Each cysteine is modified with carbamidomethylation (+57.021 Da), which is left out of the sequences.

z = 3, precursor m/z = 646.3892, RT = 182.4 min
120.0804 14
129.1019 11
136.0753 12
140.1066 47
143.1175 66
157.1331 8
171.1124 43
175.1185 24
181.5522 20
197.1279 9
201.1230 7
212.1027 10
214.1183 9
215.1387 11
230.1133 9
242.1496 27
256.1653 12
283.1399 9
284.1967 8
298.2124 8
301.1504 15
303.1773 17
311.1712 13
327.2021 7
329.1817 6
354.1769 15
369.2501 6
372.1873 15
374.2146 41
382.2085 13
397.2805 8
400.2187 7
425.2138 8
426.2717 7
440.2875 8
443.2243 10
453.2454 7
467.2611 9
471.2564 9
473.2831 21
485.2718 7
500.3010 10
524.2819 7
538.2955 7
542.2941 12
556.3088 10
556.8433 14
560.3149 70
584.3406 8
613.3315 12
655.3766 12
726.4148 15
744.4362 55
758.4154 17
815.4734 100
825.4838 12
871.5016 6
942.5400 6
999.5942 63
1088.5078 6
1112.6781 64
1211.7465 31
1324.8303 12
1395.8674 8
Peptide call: AVASAAAALVLK(+56.03)AK(+56.03)SVAQR, good
Calculated monoisotopic mass: 1936.1469 Da
Precursor mass error: -0.6 ppm
Explained intensity: 75%
Cleavages seen: 17 of 18
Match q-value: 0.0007
Organism: Homo sapiens
Stretches of unproven order: A1-V2
Fragment assignments: 175.1185 is y1 | 303.1773 is y2 | 374.2146 is y3 | 473.2831 is y4 | 560.3149 is y5 | 744.4362 is y6 | 815.4734 is y7 | 999.5942 is y8 | 500.3010 is y8^2 | 1112.6781 is y9 | 556.8433 is y9^2 | 1211.7465 is y10 | 1324.8303 is y11 | 1395.8674 is y12 | 171.1124 is b2 | 242.1496 is b3 | 329.1817 is b4 | 400.2187 is b5 | 471.2564 is b6 | 542.2941 is b7 | 613.3315 is b8 | 726.4148 is b9 | 825.4838 is b10 | 311.1712 is b4-H2O | 382.2085 is b5-H2O | 453.2454 is b6-H2O | 524.2819 is b7-H2O | 143.1175 is a2 | 212.1027 is int(ASA-H2O) | 214.1183 is int(AAA) | 230.1133 is int(ASA) | 256.1653 is int(K(+56.03)A) | 284.1967 is int(ALV) | 298.2124 is int(LK(+56.03)) | 301.1504 is int(ASAA) | 327.2021 is int(AAAL) | 369.2501 is int(LK(+56.03)A) | 397.2805 is int(VLK(+56.03)) | 440.2875 is int(K(+56.03)AK(+56.03))

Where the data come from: Species in the dataset: Escherichia coli and Homo sapiens. Sample conditions: strain: A549; material: cells; treatment: no fixation; dose: 1 mM labeling reagent; time: 30 min labeling; medium: Ham's F-12K with 10% FBS. Peptides were generated by digestion with trypsin. The measurements used Orbitrap Eclipse as the mass spectrometer and HCD for fragmentation.